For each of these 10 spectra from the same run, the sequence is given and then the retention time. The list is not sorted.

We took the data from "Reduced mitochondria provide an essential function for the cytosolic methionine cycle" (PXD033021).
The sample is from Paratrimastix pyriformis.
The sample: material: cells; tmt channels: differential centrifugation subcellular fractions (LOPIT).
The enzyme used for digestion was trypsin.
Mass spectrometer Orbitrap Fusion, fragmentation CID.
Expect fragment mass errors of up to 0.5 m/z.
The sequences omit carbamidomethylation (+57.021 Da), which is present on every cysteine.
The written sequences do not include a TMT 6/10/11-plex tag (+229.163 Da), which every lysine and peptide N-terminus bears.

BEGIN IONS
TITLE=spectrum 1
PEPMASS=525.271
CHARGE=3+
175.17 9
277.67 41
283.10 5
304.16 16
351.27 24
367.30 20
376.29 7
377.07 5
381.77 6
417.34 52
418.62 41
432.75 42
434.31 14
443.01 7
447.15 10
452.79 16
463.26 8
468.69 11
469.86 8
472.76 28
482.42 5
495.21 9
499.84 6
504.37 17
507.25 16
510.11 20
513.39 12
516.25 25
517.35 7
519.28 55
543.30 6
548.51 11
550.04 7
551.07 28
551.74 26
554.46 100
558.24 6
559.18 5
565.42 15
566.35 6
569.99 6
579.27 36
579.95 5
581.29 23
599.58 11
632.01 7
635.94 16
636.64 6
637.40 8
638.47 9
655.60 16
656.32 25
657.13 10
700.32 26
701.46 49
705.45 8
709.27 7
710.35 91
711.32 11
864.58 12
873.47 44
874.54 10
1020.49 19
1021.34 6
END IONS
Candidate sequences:
#1 FGFEYFHLER	0.99
Peak labels: 175.17 = y1 | 304.16 = y2 | 417.34 = y3 | 554.46 = y4 | 277.67 = y4(2+) | 701.46 = y5 | 351.27 = y5(2+) | 864.58 = y6 | 432.75 = y6(2+) | 599.58 = y9(2+) | 434.31 = b2 | 581.29 = b3 | 710.35 = b4 | 873.47 = b5 | 1020.49 = b6 | 579.27 = b7(2+) | 635.94 = b8(2+) | 700.32 = b9(2+) | 519.28 = p-H2O(3+) | 711.32 = b4 isotope | 874.54 = b5 isotope | 1021.34 = b6 isotope
RT (min): 114.1

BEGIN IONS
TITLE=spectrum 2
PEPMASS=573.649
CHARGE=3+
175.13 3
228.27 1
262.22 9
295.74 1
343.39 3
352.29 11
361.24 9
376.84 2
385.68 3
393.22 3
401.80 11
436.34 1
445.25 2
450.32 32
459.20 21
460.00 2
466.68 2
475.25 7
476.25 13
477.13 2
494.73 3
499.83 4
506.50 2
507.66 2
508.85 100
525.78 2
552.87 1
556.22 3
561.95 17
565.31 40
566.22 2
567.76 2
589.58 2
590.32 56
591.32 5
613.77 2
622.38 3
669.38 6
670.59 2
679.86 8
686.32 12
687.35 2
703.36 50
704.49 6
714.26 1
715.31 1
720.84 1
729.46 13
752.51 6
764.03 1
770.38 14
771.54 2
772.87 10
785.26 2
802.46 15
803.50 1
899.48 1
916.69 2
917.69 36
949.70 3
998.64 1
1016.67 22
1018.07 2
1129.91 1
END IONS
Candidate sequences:
#1 YLYTFVLNDVSR	0.99
Peak labels: 175.13 = y1 | 262.22 = y2 | 361.24 = y3 | 476.25 = y4 | 590.32 = y5 | 703.36 = y6 | 352.29 = y6(2+) | 802.46 = y7 | 401.80 = y7(2+) | 475.25 = y8(2+) | 525.78 = y9(2+) | 393.22 = b1 | 506.50 = b2 | 669.38 = b3 | 770.38 = b4 | 917.69 = b5 | 1016.67 = b6 | 508.85 = b6(2+) | 565.31 = b7(2+) | 622.38 = b8(2+) | 679.86 = b9(2+) | 729.46 = b10(2+) | 772.87 = b11(2+) | 459.20 = y4-NH3 | 686.32 = y6-NH3 | 752.51 = b4-H2O | 499.83 = b6-H2O(2+) | 477.13 = y4 isotope | 591.32 = y5 isotope | 687.35 = y6-NH3 isotope | 704.49 = y6 isotope | 771.54 = b4 isotope | 803.50 = y7 isotope
RT (min): 138.2

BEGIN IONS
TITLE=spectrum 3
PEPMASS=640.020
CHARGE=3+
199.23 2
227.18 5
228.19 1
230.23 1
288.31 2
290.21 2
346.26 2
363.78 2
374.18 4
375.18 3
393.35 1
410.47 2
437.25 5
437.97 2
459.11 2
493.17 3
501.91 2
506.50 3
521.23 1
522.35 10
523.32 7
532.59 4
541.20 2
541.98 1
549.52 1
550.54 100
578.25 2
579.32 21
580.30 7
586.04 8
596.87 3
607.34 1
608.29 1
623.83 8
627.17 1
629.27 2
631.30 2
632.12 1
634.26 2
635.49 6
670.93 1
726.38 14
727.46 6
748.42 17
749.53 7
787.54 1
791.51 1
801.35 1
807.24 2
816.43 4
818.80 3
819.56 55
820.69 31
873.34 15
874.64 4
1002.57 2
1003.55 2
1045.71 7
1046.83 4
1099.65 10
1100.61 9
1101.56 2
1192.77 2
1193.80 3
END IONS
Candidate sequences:
#1 YLELAPEFFGPHLR	0.99
Peak labels: 522.35 = y4 | 579.32 = y5 | 726.38 = y6 | 363.78 = y6(2+) | 873.34 = y7 | 437.25 = y7(2+) | 1099.65 = y9 | 550.54 = y9(2+) | 586.04 = y10(2+) | 506.50 = b2 | 635.49 = b3 | 748.42 = b4 | 819.56 = b5 | 1045.71 = b7 | 1192.77 = b8 | 596.87 = b8(2+) | 580.30 = y5 isotope | 727.46 = y6 isotope | 749.53 = b4 isotope | 820.69 = b5 isotope | 1046.83 = b7 isotope | 1100.61 = y9 isotope
RT (min): 131.2

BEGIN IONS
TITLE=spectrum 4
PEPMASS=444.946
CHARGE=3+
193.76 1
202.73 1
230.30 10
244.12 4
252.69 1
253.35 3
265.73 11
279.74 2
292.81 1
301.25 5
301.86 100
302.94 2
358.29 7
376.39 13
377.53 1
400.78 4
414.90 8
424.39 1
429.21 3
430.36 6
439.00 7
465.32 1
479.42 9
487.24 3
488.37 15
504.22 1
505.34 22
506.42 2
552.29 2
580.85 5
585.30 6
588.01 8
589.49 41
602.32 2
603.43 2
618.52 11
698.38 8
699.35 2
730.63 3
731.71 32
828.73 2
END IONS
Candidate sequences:
#1 RTDLLEK	0.99
Peak labels: 376.39 = y1 | 505.34 = y2 | 253.35 = y2(2+) | 618.52 = y3 | 731.71 = y4 | 301.86 = b3(2+) | 828.73 = b5 | 479.42 = b6(2+) | 488.37 = y2-NH3 | 414.90 = b5(2+) or y5-H2O(2+) | 377.53 = y1 isotope | 506.42 = y2 isotope
RT (min): 64.1

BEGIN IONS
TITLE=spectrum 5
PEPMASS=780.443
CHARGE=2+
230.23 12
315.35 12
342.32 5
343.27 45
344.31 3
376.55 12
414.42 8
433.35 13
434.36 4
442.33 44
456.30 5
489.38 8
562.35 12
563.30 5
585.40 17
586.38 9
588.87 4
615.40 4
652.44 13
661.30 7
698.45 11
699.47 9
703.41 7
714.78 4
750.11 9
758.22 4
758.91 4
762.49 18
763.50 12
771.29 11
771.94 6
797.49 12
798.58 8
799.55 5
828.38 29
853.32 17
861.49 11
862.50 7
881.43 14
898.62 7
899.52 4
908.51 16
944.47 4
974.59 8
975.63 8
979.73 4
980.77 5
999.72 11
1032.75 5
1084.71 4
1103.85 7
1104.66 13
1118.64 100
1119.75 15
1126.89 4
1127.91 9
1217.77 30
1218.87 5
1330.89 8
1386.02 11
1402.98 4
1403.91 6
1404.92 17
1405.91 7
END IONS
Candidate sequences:
#1 LVPLPTYAWDR	0.95
Peak labels: 908.51 = y7 | 1118.64 = y9 | 1217.77 = y10 | 343.27 = b1 | 442.33 = b2 | 652.44 = b4 | 1084.71 = b8 | 1386.02 = b10 | 315.35 = a1 | 414.42 = a2 | 771.29 = p-H2O(2+) | 1119.75 = y9 isotope | 1218.87 = y10 isotope
RT (min): 132.5

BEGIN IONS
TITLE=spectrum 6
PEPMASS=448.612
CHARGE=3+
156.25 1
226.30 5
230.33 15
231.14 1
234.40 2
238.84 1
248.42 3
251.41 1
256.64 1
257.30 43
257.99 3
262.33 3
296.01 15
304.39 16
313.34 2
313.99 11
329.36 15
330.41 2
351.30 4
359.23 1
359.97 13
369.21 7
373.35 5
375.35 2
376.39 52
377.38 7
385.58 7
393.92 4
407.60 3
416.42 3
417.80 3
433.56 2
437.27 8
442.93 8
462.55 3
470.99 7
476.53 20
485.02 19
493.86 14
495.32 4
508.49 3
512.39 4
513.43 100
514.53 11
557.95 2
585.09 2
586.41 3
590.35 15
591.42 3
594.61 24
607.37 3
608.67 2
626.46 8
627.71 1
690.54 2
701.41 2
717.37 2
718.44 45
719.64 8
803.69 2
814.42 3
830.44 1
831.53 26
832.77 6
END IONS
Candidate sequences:
#1 VFNQLHK	0.99
Peak labels: 376.39 = y1 | 513.43 = y2 | 257.30 = y2(2+) | 626.46 = y3 | 313.99 = y3(2+) | 508.49 = y6(2+) | 329.36 = b1 | 590.35 = b3 | 718.44 = b4 | 359.97 = b4(2+) | 831.53 = b5 | 416.42 = b5(2+) | 485.02 = b6(2+) | 377.38 = y1 isotope | 514.53 = y2 isotope | 591.42 = b3 isotope
RT (min): 72.1

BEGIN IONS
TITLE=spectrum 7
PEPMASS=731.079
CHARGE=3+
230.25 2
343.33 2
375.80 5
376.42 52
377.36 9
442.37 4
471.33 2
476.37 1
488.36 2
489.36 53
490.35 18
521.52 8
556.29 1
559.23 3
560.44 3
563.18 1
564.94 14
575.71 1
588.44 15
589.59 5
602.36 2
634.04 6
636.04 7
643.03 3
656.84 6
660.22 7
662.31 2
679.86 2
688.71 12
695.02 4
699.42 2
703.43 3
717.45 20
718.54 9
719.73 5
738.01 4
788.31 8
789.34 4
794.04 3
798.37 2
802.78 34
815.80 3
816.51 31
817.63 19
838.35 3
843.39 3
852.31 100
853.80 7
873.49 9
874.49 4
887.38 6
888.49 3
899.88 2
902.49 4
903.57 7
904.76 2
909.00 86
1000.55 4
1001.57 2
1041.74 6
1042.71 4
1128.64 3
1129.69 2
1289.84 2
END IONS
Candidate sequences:
#1 IVCTIGPASCSVEVLK	0.99
Peak labels: 376.42 = y1 | 489.36 = y2 | 588.44 = y3 | 717.45 = y4 | 903.57 = y6 | 343.33 = b1 | 442.37 = b2 | 602.36 = b3 | 703.43 = b4 | 873.49 = b6 | 1041.74 = b8 | 521.52 = b8(2+) | 1128.64 = b9 | 564.94 = b9(2+) | 738.01 = b12(2+) | 802.78 = b13(2+) | 852.31 = b14(2+) | 699.42 = y4-H2O | 688.71 = y11(2+) or b11(2+) | 816.51 = y5 or b5 | 377.36 = y1 isotope | 490.35 = y2 isotope | 589.59 = y3 isotope | 718.54 = y4 isotope | 874.49 = b6 isotope | 904.76 = y6 isotope | 1042.71 = b8 isotope | 1129.69 = b9 isotope
RT (min): 121.4

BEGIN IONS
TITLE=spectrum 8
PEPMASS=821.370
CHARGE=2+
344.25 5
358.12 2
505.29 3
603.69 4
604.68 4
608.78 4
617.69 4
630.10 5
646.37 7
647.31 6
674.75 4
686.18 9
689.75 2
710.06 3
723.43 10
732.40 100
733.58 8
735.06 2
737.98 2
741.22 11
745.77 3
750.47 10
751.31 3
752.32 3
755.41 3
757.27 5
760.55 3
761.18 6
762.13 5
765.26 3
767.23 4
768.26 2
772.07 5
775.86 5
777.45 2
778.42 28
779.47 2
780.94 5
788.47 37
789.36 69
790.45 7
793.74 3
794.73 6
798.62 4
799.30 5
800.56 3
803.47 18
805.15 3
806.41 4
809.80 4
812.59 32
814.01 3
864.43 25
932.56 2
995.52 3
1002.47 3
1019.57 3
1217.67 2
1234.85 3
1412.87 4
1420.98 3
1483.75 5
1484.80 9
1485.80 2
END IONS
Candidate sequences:
#1 RFNMPGSSQGGDC	0.99
Peak labels: 767.23 = y8 | 864.43 = y9 | 778.42 = b4 | 932.56 = b6 | 1019.57 = b7 | 732.40 = b12(2+) | 760.55 = b4-H2O | 1002.47 = b7-NH3 | 1217.67 = b9-NH3 | 723.43 = b12-H2O(2+) | 505.29 = a2 | 750.47 = a4 | 812.59 = p-H2O(2+) | 768.26 = y8 isotope | 779.47 = b4 isotope
RT (min): 70.2

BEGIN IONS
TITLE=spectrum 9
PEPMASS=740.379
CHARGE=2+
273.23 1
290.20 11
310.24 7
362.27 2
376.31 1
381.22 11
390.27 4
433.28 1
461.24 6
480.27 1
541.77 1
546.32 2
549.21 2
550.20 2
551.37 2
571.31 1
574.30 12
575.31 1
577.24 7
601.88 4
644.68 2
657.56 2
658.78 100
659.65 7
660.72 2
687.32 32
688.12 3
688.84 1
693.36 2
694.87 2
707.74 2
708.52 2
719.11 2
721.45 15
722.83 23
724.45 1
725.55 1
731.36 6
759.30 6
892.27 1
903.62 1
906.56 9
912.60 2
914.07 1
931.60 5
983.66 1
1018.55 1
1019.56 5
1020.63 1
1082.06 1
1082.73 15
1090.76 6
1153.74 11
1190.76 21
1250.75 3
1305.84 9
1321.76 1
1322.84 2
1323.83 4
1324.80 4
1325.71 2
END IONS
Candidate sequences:
#1 CAIFPLSGDDR	0.99
Peak labels: 290.20 = y2 | 759.30 = y7 | 906.56 = y8 | 1019.56 = y9 | 1090.76 = y10 | 390.27 = b1 | 461.24 = b2 | 574.30 = b3 | 721.45 = b4 | 931.60 = b6 | 1190.76 = b9 | 1305.84 = b10 | 362.27 = a1 | 546.32 = a3 | 731.36 = p-H2O(2+) | 575.31 = b3 isotope | 1020.63 = y9 isotope
RT (min): 103.5

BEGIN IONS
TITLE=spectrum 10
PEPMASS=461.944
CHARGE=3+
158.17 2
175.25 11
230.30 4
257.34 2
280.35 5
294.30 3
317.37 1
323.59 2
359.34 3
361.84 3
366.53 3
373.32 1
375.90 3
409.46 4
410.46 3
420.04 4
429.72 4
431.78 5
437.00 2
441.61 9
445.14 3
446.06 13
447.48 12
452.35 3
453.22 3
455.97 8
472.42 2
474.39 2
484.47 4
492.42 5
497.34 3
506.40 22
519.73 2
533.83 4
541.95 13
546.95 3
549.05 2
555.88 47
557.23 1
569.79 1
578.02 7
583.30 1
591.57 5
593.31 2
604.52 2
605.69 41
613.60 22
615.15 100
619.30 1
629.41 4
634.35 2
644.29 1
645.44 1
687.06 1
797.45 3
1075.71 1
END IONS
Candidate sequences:
#1 KYCTVVR	0.99
Peak labels: 175.25 = y1 | 474.39 = y4 | 634.35 = y5 | 797.45 = y6 | 294.30 = b1(2+) | 375.90 = b2(2+) | 506.40 = b4(2+) | 555.88 = b5(2+) | 605.69 = b6(2+) | 158.17 = y1-NH3 | 497.34 = b4-H2O(2+) | 546.95 = b5-H2O(2+)
RT (min): 49.7